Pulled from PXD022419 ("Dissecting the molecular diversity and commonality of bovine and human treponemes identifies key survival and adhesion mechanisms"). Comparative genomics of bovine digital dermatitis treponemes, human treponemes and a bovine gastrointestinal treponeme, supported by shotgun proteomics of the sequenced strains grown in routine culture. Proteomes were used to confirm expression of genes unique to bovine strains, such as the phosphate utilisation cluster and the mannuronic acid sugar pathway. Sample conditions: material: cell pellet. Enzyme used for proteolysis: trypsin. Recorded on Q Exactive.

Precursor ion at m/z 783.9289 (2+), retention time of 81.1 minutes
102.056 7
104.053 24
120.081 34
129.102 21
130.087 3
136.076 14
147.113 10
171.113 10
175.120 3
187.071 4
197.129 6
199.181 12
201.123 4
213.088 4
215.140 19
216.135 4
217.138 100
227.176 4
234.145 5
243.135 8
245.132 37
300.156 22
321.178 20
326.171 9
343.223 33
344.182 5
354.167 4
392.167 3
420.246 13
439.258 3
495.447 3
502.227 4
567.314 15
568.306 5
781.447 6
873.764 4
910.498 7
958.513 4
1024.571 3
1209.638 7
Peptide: MLLGEIETLFVSSK
Assignment confidence: confident
Competing matches: none close
PTMs: none
Molecular formula: C71H119N15O22S
Error: +3.7 ppm
Intensity explained: 82%
Cleavages seen: 9 of 13
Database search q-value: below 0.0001
Precursor neutral mass: 1565.843 Da
Peaks accounted for:
147.11 y1
234.15 y2
321.18 y3
420.25 y4
567.31 y5
781.45 y7
910.50 y8
1209.64 y11
245.13 b2
129.10 y1-H2O
130.09 y1-NH3
216.14 y2-H2O
217.14 a2
171.11 internal-LG
187.07 internal-GE
197.13 internal-TL-H2O
199.18 internal-LL-CO
215.14 internal-TL
227.18 internal-LL
243.14 internal-EI
300.16 internal-LGE
326.17 internal-IET-H2O
344.18 internal-IET
102.06 E immonium
104.05 M immonium
120.08 F immonium